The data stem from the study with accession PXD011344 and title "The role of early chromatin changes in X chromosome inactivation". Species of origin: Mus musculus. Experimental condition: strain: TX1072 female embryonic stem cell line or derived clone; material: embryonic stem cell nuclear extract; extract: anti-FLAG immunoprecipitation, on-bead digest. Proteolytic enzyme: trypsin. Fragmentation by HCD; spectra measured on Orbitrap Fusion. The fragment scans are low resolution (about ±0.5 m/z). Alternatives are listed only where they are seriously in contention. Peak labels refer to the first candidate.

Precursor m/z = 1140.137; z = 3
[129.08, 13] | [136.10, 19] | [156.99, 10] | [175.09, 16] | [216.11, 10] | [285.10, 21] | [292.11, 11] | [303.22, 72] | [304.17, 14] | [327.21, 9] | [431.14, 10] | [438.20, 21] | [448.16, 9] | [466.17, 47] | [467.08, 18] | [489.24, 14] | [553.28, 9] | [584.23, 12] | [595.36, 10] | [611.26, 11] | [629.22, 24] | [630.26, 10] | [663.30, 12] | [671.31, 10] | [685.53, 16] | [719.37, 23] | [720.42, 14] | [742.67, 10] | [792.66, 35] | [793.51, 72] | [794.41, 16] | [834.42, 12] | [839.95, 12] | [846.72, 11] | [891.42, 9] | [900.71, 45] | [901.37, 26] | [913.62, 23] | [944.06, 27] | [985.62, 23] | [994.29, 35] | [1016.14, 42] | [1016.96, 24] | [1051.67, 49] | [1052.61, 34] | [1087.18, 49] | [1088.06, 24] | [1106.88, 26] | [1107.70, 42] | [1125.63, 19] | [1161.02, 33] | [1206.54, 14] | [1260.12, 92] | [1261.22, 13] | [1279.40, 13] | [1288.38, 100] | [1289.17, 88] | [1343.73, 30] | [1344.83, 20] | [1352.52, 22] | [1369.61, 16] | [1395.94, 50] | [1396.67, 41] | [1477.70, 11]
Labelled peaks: 303.22 = y2 +RK; 489.24 = y4 +AD; 719.37 = y6 +TE; 834.42 = y7 +D; 1206.54 = y10 +QDE; 1369.61 = y11 +Y; 685.53 = y11²⁺; 900.71 = y15²⁺; 944.06 = y16²⁺ +S; 1016.14 = y18²⁺ +GS; 1051.67 = y19²⁺ +A; 1087.18 = y20²⁺ +A; 1288.38 = y24²⁺; 1395.94 = y26²⁺ +SQ; 175.09 = b2 +SS; 466.17 = b4 +QY; 629.22 = b5 +Y; 901.37 = b8 +SQG; 1106.88 = b21²⁺; 129.08 = y1-H2O; 891.42 = y15-H2O²⁺; 156.99 = b2-H2O; 285.10 = b3-H2O; 448.16 = b4-H2O; 611.26 = b5-H2O; 438.20 = a4; 1352.52 = y11-NH3 or y25²⁺; 136.10 = Imm-Y; 467.08 = b4 M+1; 630.26 = b5 M+1
Match: SSQYYSQGPTFAAGSSPCDDYQDEDTEADRK (0.98)
Molecular formula: C142H204N38O59S | Monoisotopic mass: 3417.3852 Da | Intensity explained: 50% | Bond coverage: 16 of 30 | Protein: NHS-like protein 1 (Nhsl1, Q8CAF4) | Position in protein: 130-160 | Measured neutral mass: 3417.389 Da | Stretches of unproven order: Q3-Y4, S6-Q7, P9-F11, G14-S15, P17-D20, Q22-E24, T26-E27, A28-D29, R30-K31